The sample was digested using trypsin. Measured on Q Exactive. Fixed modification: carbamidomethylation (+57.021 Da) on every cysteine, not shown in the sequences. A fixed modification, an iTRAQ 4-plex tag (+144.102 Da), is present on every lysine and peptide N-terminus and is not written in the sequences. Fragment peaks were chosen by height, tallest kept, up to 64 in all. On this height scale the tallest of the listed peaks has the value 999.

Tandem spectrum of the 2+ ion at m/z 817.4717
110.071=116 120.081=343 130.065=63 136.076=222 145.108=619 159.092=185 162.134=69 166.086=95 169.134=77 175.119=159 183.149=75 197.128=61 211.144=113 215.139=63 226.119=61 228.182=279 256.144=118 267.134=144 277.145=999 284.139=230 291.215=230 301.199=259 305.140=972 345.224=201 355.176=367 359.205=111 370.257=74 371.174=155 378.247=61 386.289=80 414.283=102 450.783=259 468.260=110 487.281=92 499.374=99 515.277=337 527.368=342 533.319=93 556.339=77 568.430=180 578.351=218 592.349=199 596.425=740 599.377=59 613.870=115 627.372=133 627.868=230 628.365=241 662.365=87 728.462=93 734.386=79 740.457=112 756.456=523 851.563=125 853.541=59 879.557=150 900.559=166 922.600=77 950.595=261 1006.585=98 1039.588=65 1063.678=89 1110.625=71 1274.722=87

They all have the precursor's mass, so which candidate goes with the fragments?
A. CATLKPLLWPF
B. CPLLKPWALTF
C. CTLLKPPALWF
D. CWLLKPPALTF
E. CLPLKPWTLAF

Answer: B
For the b and y ions, the match counts are 2 for A, 11 for B, 2 for C, 5 for D and 9 for E.

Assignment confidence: firm, 99%
Annotated peaks: a1 (277.145), b1 (305.140), internal PLLK (596.425), intact tag (145.108), internal PWA (355.176), imm. F (120.081), b3 (515.277), b5 2+ (450.783), b4 (628.365), b8 2+ (627.868), b7 2+ (592.349), imm. W (159.092), b5 (900.559), internal PLLKPW (879.557), y2 (267.134), internal KPWA (627.372), internal PWAL (468.260), internal LLK (499.374), y7 (1006.585), y1 (166.086), a3 (487.281), y6 (734.386), internal KPW (556.339)